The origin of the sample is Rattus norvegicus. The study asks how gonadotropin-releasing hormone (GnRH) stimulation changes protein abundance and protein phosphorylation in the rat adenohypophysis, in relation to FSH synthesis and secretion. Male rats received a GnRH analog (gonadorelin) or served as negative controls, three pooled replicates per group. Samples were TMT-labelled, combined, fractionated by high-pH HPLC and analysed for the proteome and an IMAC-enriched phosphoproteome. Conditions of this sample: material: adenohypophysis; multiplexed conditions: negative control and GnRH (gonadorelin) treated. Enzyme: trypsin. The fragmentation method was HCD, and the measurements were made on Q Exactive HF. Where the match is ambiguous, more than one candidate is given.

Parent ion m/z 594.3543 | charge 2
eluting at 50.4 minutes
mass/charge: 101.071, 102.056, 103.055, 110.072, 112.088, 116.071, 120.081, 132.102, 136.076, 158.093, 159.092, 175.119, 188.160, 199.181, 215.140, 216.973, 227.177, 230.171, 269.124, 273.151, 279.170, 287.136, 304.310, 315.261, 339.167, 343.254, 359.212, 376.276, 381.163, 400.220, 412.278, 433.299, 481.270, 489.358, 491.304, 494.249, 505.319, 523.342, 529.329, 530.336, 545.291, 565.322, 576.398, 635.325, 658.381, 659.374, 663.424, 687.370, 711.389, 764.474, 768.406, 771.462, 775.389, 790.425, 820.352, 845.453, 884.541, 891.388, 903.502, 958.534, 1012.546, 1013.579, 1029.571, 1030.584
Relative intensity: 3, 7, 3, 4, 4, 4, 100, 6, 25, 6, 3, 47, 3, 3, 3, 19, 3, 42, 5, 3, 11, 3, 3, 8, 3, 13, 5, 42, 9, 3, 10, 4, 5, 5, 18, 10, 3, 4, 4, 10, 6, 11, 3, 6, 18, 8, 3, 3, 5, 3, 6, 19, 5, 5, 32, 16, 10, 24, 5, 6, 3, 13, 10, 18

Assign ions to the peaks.
y1 (175.119); tag ion (230.171); b4 (771.462); b3 (658.381); y6 (845.453); b1 (343.254); b6 (1013.579); b5 (884.541); y4 (530.336); a1 (315.261); y5 (659.374); immonium E (102.056); y1-NH3 (158.093); immonium R-NH3 (112.088); b2 (529.329); y2-NH3 (287.136); y3-NH3 (400.220); immonium W (159.092)

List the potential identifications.
[+229.1629]-LWELLER, probability 0.99

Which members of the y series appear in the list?
y1, y4, y5 and y6.

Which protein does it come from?
ATP-binding cassette sub-family B member 10, mitochondrial (Abcb10, Q5FVL8), residues 430 to 436.

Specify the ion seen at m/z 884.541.
The peak at m/z 884.541 is b5: the first 5 residues (LWELL), charge 1+.